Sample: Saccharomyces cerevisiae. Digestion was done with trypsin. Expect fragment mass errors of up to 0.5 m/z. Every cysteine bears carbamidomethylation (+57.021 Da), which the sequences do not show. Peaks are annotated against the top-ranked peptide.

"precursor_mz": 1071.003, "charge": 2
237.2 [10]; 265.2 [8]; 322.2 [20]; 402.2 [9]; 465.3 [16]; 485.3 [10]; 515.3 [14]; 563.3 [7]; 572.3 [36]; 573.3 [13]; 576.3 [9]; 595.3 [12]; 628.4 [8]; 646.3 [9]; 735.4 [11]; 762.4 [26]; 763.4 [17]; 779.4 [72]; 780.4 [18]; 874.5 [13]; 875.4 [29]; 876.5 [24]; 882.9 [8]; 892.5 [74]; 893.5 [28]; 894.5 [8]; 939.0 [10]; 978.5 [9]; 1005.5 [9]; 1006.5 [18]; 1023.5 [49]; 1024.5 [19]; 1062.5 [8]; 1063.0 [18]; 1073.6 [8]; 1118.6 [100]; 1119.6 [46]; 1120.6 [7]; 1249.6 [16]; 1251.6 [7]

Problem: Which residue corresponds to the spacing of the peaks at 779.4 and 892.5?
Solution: A residue mass of 113.1, that of leucine or isoleucine (L/I), matches the observed gap of 113.1.

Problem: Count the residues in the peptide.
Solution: Peptide length = 18 residues.

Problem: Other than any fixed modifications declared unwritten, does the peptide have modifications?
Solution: Nope.

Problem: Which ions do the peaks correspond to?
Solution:
m/z 322.2: y2 +FR
m/z 485.3: y3 +Y
m/z 572.3: y4 +S
m/z 735.4: y5 +Y
m/z 1118.6: y9
m/z 1249.6: y10 +M
m/z 939.0: y16^2
m/z 265.2: b2 +TY
m/z 465.3: b4 +IS
m/z 779.4: b7 +ENA
m/z 892.5: b8 +L
m/z 1023.5: b9 +M
m/z 1120.6: b10 +P
m/z 576.3: b5-18
m/z 762.4: b7-17
m/z 874.5: b8-18
m/z 875.4: b8-17
m/z 1005.5: b9-18
m/z 1006.5: b9-17
m/z 237.2: a2
m/z 573.3: y4 isotope
m/z 780.4: b7 isotope
m/z 893.5: b8 isotope
m/z 1024.5: b9 isotope
m/z 1119.6: y9 isotope

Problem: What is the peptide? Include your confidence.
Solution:
1) TYISENALMPSQAYSYFR (0.99)

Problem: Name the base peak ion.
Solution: m/z 1118.6, ion y9, the last 9 residues (PSQAYSYFR), charge 1+.

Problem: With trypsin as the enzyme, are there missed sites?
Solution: It has none.

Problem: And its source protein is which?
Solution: GPI transamidase component GAA1 (GAA1, P39012), residues 51 to 68.